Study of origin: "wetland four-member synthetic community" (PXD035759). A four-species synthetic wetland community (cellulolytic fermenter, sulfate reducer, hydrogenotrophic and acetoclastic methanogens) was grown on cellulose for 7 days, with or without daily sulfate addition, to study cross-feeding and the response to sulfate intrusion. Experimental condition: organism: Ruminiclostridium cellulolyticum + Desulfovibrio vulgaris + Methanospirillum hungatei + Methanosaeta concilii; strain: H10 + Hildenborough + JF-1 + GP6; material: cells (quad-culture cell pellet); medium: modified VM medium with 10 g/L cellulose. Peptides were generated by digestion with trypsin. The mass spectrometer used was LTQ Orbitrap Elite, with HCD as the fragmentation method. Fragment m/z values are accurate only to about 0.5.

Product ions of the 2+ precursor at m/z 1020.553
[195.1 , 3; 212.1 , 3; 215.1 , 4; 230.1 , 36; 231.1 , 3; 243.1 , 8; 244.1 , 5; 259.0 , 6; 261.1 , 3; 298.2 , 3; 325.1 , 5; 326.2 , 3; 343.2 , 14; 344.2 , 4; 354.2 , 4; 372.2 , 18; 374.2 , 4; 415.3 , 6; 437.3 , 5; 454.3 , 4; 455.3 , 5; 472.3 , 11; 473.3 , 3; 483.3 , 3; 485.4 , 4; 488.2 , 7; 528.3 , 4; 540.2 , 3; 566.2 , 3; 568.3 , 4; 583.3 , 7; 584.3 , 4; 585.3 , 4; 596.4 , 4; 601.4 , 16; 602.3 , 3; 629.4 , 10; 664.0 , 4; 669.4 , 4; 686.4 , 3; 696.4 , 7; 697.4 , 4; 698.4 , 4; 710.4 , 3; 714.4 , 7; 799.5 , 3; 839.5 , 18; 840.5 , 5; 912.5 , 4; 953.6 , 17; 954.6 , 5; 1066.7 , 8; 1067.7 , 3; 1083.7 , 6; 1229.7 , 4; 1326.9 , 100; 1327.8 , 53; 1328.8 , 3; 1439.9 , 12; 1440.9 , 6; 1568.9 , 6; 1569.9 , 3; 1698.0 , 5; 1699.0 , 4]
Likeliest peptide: TQIEELPYINPITLGNPK (0.99)
Formula: C93H150N22O29
Explained intensity: 74%
Bond coverage: 12 of 17
Protein match: Aminotransferase class-III (Ccel_3259, B8I0Z2)
Position in protein: 61-78
Measured neutral mass: 2039.091 Da
Order not shown by the fragments: T1-Q2, P11-I12, G15-K18
Annotation: 212.1 is b2-H2O+; 230.1 is b2+; 325.1 is b3-H2O+; 343.2 is b3+; 415.3 is y4+; 454.3 is b4-H2O+; 455.3 is b4-NH3+; 472.3 is b4+; 473.3 is b4+ isotope; 528.3 is y5+; 583.3 is b5-H2O+; 601.4 is b5+; 602.3 is b5+ isotope; 629.4 is y6+; 664.0 is y12++; 686.4 is a6+; 696.4 is b6-H2O+; 714.4 is b6+; 839.5 is y8+; 840.5 is y8+ isotope; 953.6 is y9+; 954.6 is y9+ isotope; 1066.7 is y10+; 1067.7 is y10+ isotope; 1229.7 is y11+; 1326.9 is y12+; 1327.8 is y12+ isotope; 1439.9 is y13+; 1440.9 is y13+ isotope; 1568.9 is y14+; 1569.9 is y14+ isotope; 1698.0 is y15+; 1699.0 is y15+ isotope